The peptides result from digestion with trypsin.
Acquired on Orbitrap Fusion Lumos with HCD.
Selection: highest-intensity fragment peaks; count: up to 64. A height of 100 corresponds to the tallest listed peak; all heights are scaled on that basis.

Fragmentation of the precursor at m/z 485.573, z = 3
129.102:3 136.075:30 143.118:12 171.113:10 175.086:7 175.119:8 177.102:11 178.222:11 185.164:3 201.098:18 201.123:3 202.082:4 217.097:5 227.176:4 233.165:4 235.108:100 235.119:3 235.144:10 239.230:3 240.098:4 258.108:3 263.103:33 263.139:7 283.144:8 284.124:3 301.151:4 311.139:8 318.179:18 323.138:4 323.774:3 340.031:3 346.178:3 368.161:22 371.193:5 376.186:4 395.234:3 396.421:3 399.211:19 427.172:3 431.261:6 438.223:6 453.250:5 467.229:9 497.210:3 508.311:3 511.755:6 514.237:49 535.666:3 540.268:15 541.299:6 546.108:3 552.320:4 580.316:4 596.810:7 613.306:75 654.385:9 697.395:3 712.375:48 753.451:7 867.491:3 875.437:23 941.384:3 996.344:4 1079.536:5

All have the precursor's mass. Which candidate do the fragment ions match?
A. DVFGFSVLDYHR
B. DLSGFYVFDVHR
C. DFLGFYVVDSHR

Pick C, DFLGFYVVDSHR. Matches (b and y ions) = 1 for A, 1 for B and 13 for C.

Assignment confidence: 0.99
Peak labels: 175.119 = y1+; 399.211 = y3+; 514.237 = y4+; 613.306 = y5+; 712.375 = y6+; 875.437 = y7+; 438.223 = y7++; 511.755 = y8++; 1079.536 = y9+; 540.268 = y9++; 596.810 = y10++; 263.103 = b2+; 376.186 = b3+; 497.210 = y4-NH3+; 235.108 = a2+; 143.118 = internal LG-CO; 171.113 = internal LG; 235.144 = internal YV-CO; 263.139 = internal YV; 283.144 = internal FY-CO; 311.139 = internal FY; 318.179 = internal FLG; 368.161 = internal GFY; 467.229 = internal GFYV; 136.075 = immonium Y